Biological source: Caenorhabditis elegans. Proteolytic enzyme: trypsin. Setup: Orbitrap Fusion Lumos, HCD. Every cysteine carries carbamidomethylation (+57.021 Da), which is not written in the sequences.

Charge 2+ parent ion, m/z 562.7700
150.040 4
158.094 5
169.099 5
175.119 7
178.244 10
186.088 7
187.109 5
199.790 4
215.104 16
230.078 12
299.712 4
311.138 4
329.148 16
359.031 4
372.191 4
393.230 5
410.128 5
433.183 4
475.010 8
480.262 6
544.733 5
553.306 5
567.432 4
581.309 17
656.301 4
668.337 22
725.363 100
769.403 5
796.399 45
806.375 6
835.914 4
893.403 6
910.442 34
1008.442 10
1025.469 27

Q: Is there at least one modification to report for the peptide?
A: No modifications to list.

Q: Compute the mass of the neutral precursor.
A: M = (m/z − 1.00728) × 2 = 1123.525 Da.

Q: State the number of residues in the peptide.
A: Length: 11 residues.

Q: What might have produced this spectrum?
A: VDNAGSTSFAR - near certain

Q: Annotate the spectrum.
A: 725.363: y7 | 796.399: y8 | 910.442: y9 | 1025.469: y10 | 668.337: y6 | 581.309: y5 | 215.104: b2 | 329.148: b3 | 230.078: int. DN | 1008.442: y10-NH3 | 186.088: int. NA | 175.119: y1 | 480.262: y4 | 158.094: y1-NH3 | 187.109: a2 | 393.230: y3 | 311.138: b3-H2O

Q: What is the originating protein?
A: Putative aminopeptidase-2 (T16G12.1, Q22531), residues 1540 to 1550.

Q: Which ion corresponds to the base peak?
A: That's y7 at m/z 725.363, in other words the last 7 residues (GSTSFAR), charge 1+.